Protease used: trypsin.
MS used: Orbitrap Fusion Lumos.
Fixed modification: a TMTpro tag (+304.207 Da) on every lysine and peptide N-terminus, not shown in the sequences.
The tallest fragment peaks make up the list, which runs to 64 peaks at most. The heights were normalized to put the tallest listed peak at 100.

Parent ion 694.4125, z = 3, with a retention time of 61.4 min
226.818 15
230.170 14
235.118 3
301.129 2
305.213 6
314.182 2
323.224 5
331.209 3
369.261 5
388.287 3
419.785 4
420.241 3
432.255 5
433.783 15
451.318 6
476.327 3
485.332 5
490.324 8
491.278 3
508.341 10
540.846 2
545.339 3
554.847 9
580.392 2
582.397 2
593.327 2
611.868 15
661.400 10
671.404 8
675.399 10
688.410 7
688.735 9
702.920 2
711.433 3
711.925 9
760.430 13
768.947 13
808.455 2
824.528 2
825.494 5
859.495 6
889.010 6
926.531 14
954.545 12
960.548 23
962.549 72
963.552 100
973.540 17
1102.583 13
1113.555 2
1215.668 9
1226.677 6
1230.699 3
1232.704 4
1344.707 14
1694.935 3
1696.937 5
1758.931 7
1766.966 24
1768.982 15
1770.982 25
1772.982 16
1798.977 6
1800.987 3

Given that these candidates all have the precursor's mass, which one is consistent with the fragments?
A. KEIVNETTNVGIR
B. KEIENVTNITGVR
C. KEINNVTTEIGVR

B
Count the b and y ions that match: 9 for A, 18 for B and 7 for C.

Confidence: 99%
Ion assignments: {"973.540": "y9", "433.783": "b2 2+", "611.868": "b5 2+", "1344.707": "y12", "768.947": "b8 2+", "760.430": "y7", "1102.583": "y10", "661.400": "b6 2+", "554.847": "b4 2+", "711.925": "b7 2+", "1215.668": "y11", "688.735": "precursor-NH3 3+", "490.324": "b3 2+", "688.410": "precursor-H2O 3+", "859.495": "y8", "305.213": "cleaved tag", "825.494": "b9 2+", "432.255": "y4", "369.261": "b1 2+", "545.339": "y5", "331.209": "y3", "702.920": "b7-H2O 2+", "314.182": "y3-NH3"}